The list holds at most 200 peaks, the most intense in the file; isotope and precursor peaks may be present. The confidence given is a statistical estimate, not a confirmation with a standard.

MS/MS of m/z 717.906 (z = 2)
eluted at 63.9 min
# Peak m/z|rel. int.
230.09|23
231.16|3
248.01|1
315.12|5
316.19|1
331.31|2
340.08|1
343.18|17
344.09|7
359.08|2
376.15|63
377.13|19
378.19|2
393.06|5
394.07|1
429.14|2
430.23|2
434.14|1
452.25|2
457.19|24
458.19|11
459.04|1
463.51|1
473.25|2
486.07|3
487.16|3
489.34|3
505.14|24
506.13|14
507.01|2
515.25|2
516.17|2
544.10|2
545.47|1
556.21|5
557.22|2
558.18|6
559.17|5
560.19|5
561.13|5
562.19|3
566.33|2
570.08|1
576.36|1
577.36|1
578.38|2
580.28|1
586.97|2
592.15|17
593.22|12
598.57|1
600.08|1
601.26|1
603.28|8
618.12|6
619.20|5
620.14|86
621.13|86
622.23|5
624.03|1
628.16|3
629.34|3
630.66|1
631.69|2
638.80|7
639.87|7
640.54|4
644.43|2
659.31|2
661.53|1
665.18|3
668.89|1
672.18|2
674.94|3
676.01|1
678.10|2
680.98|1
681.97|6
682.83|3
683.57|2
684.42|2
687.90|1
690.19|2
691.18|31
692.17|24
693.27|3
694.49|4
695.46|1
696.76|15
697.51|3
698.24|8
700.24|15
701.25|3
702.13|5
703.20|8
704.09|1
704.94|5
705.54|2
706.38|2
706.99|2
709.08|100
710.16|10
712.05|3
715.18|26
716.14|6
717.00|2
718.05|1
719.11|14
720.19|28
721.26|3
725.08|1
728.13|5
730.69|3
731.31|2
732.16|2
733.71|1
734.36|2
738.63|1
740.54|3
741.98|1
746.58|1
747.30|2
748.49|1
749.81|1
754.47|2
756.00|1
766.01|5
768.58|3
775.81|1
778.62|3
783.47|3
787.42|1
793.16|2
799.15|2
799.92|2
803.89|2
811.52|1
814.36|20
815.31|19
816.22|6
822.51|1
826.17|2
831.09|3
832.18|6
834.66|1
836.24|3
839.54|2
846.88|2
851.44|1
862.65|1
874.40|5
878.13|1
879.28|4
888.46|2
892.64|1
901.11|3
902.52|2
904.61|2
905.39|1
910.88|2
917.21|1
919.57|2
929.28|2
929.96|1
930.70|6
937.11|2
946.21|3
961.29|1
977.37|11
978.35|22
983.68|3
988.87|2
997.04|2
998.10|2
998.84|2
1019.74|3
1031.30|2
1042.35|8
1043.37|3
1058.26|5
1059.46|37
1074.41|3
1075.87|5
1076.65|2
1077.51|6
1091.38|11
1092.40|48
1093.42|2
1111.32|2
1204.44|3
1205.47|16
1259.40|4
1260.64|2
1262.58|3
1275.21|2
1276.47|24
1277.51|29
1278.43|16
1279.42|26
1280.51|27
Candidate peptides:
1) [TMT6plex]-YYFENLK[TMT6plex] | 0.90
Formula: C64[13C]8H105N11[15N]2O17
Matched intensity: 19%
Cleavages seen: 5 of 6
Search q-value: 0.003
Protein: Vacuolar protein sorting 13D (Vps13d, B1ART2)
Residues: 3985-3991
Neutral mass: 1433.797 Da
Fragment assignments:
m/z 376.15: y1
m/z 377.13: y1 13C
m/z 489.34: y2
m/z 556.21: b2
m/z 557.22: b2 13C
m/z 603.28: y3
m/z 703.20: b3
m/z 704.09: b3 13C
m/z 709.08: p-H2O++
m/z 814.36: b4-H2O
m/z 1059.46: b6

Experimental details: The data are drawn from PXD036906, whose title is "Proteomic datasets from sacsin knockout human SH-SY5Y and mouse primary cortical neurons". Material from Mus musculus was analysed. The peptides result from digestion with trypsin. Method used for fragmentation: CID. Expect fragment mass errors of up to 0.5 m/z.